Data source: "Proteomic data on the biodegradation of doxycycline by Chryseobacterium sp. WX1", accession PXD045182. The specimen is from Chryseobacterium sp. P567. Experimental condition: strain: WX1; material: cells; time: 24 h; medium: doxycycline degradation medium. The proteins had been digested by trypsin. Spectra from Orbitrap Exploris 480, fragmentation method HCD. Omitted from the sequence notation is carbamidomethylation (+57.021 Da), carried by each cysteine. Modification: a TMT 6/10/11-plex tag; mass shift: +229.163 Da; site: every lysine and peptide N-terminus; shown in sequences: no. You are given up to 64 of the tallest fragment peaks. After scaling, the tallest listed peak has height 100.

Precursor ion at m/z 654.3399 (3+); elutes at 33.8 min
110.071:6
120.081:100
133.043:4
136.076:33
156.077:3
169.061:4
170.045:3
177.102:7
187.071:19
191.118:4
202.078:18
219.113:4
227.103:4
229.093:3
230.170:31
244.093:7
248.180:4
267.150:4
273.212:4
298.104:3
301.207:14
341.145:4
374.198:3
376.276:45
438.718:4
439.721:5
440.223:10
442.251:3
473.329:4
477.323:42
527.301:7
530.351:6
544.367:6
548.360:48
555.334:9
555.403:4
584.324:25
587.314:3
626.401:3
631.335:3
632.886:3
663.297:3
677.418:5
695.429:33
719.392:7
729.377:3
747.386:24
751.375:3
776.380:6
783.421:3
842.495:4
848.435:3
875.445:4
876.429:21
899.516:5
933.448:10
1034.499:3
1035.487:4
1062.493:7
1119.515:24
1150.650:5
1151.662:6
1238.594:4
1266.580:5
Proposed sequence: APEGYEGEGFFATK
Confidence in the match: almost certain
Elemental formula: C85[13C]8H135N17[15N]2O27 | Calculated monoisotopic mass: 1959.9984 Da | Bonds covered: 12 of 13 | Precursor neutral mass: 1959.998 Da | Specificity: one end was not made by the enzyme
Peak assignments: F immonium at 120.081, y3 at 548.360, y1 at 376.276, y2 at 477.323, Y immonium at 136.076, y4 at 695.429, whole tag at 230.170, b4 at 584.324, b5 at 747.386, b9 at 1119.515, b6 at 876.429, EG internal at 187.071, b1 at 301.207, b7 at 933.448, a5 at 719.392, b8 at 1062.493, b3 at 527.301, GEG internal at 244.093, y3-H2O at 530.351, b10 at 1266.580, y6 at 899.516, y4-H2O at 677.418, PE internal at 227.103, a10 at 1238.594, FA-CO internal at 191.118, FA internal at 219.113, EG-H2O internal at 169.061, a1 at 273.212, y5 at 842.495, a8 at 1034.499, a6 at 848.435, b5-H2O at 729.377